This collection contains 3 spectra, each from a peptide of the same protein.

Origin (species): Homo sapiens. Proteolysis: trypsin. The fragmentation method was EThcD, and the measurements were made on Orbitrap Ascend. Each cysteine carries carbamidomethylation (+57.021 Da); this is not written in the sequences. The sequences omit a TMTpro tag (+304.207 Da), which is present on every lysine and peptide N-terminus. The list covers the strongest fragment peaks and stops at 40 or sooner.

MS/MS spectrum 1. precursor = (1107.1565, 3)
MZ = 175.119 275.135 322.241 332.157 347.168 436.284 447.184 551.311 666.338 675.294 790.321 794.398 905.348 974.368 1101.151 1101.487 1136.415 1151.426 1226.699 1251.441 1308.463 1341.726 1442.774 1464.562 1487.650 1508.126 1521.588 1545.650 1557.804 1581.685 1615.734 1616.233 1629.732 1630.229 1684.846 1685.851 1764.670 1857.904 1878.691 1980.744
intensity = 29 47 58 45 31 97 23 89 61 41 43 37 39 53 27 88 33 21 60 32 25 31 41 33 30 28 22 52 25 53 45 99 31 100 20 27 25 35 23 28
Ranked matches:
* NDDQKDTDQDGRGDACDDDIDGDR, confident
Marked peaks:
* 175.119 = y1
* 275.135 = z2+H
* 332.157 = z3+H
* 347.168 = y3
* 436.284 = c1
* 447.184 = z4+H
* 551.311 = c2
* 666.338 = c3
* 675.294 = z6+H
* 790.321 = z7+H
* 794.398 = c4
* 905.348 = z8+H
* 1101.151 = precursor-H2O 3+
* 1101.487 = precursor-NH3 3+
* 1136.415 = z10+H
* 1151.426 = y10
* 1226.699 = c5
* 1251.441 = z11+H
* 1308.463 = z12+H
* 1341.726 = c6
* 1442.774 = c7
* 1464.562 = z13+H
* 1521.588 = z14+H
* 1557.804 = c8
* 1581.685 = c23 2+
* 1684.846 = c9-H
* 1685.851 = c9
* 1764.670 = z16+H
* 1857.904 = c11
* 1878.691 = z17
* 1980.744 = z18+H

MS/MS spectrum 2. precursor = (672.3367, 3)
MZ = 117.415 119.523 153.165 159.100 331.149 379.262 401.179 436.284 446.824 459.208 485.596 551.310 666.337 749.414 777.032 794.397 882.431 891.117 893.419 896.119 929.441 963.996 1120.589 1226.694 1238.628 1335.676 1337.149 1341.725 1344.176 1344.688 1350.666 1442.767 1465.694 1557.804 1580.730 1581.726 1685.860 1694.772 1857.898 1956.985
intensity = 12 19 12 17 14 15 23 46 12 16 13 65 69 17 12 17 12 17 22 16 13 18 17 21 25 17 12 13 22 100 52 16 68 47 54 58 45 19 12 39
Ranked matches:
* NDDQKDTDQDGR, confident
Marked peaks:
* 159.100 = z1
* 331.149 = z3
* 436.284 = c1
* 459.208 = z4
* 551.310 = c2
* 666.337 = c3
* 794.397 = c4
* 1226.694 = c5
* 1238.628 = y8
* 1341.725 = c6
* 1350.666 = z9
* 1442.767 = c7
* 1465.694 = z10
* 1557.804 = c8
* 1580.730 = z11
* 1581.726 = z11+H
* 1685.860 = c9
* 1857.898 = c11

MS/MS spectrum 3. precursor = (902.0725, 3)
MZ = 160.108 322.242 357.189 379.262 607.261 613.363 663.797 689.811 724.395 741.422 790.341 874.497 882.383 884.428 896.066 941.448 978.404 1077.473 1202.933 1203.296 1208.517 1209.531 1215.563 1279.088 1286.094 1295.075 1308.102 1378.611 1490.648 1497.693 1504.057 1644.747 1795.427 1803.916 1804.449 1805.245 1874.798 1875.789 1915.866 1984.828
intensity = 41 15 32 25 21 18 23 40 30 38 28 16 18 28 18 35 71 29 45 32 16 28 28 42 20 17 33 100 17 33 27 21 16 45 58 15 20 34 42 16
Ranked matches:
* GSFQCGPCQPGFVGDQASGCQR, confident
Marked peaks:
* 379.262 = c1
* 607.261 = y5
* 613.363 = c3
* 689.811 = y13 2+
* 724.395 = b4
* 741.422 = c4
* 790.341 = z7
* 882.383 = y16 2+
* 884.428 = b5
* 896.066 = precursor-H2O 3+
* 941.448 = b6
* 978.404 = y9
* 1077.473 = y10
* 1208.517 = z11
* 1209.531 = z11+H
* 1215.563 = c8
* 1378.611 = y13
* 1490.648 = z14
* 1497.693 = c11
* 1644.747 = c12
* 1915.866 = c15

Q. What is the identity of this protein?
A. Cartilage oligomeric matrix protein (COMP, P49747).

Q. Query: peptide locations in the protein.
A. GSFQCGPCQPGFVGDQASGCQR (202-223), NDDQKDTDQDGR (356-367), NDDQKDTDQDGRGDACDDDIDGDR (356-379).

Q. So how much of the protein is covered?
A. Covered: 46 of 757 residues = 6%.